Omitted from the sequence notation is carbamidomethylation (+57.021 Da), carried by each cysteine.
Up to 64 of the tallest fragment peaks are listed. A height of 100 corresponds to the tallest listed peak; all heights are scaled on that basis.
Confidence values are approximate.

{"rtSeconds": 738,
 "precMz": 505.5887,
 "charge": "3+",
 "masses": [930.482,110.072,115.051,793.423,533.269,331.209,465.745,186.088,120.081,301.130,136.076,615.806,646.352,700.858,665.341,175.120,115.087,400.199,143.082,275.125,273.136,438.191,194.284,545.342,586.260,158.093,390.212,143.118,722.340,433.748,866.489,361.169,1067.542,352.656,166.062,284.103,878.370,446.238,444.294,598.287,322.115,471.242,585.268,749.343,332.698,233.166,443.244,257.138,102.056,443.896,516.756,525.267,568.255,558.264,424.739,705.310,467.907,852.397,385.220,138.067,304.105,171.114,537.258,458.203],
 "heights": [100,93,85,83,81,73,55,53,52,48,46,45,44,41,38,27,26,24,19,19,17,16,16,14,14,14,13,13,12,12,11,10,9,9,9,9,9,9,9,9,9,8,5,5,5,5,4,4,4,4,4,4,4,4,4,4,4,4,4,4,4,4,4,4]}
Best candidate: (+43.01)-AAVYHHFISDGVR
Confidence: 99%
Chemical formula: C68H99N21O19 | Precursor mass error: +1.1 ppm | Share of listed intensity explained: 80% | Protein match: Complement C3 (C3, P01024) | Position in protein: 914-926 | Species: Homo sapiens | Observed mass: 1513.744 Da | Order taken from the database: G11-V12
What each peak is: 110.072: immonium H, 115.051: b1, 120.081: immonium F, 136.076: immonium Y, 143.118: internal AV-CO, 158.093: a2, 171.114: internal AV, 175.120: y1, 186.088: b2, 273.136: internal YH-CO, 275.125: internal HH, 301.130: internal YH, 331.209: y3, 400.199: internal VYH, 438.191: internal YHH, 443.896: y11³⁺, 446.238: y4, 465.745: y8²⁺, 525.267: y9-H2O²⁺, 533.269: y5, 537.258: internal VYHH, 615.806: y10²⁺, 646.352: y6, 665.341: y11²⁺, 700.858: y12²⁺, 722.340: b6, 793.423: y7, 930.482: y8, 1067.542: y9

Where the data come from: Sample: Homo sapiens. Protease used: trypsin. The technique used to fragment the peptides was HCD.